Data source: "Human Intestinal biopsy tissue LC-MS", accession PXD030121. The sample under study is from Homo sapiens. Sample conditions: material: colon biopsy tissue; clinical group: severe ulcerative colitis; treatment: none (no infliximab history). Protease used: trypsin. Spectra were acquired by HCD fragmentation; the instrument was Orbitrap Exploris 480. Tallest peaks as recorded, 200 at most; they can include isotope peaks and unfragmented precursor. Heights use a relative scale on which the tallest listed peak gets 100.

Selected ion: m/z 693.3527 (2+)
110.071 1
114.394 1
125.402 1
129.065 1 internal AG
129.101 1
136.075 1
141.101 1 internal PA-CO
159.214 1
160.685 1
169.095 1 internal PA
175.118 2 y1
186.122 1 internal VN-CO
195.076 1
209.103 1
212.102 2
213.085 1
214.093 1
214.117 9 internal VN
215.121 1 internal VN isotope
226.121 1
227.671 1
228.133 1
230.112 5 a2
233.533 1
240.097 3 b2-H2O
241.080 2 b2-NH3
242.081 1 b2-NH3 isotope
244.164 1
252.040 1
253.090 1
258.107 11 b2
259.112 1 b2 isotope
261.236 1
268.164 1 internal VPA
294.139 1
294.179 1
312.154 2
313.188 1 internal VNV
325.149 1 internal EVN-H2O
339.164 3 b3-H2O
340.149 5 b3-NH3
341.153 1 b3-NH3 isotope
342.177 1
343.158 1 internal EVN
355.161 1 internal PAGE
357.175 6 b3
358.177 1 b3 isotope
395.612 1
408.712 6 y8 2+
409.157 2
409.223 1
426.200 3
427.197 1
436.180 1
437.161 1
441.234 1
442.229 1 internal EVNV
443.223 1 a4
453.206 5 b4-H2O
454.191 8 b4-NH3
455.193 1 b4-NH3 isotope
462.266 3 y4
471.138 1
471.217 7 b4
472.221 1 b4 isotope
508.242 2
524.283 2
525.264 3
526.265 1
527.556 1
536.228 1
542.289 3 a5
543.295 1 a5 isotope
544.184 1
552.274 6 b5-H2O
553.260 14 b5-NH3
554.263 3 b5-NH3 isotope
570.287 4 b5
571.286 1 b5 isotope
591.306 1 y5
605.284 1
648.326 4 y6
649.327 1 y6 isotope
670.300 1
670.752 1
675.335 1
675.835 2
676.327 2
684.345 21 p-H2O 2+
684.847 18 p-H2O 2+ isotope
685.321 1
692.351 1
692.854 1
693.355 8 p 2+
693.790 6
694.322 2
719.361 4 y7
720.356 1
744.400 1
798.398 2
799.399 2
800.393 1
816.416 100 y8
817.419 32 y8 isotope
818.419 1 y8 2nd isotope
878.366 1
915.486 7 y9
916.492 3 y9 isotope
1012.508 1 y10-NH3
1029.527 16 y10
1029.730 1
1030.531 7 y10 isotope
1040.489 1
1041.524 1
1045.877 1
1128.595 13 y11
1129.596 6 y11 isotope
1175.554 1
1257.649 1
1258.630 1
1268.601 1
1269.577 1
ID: QEVNVPAGETSVR
Reliability: secure, 99%
Mods: none; Molecular formula: C57H96N18O22; Calculated monoisotopic mass: 1384.6947 Da; Precursor mass error: -2.7 ppm; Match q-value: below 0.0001; Source protein: Collagen alpha-1(VII) chain (COL7A1, Q02388); Organism: Homo sapiens; Residues the ladder does not order: Q1-E2, T10-V12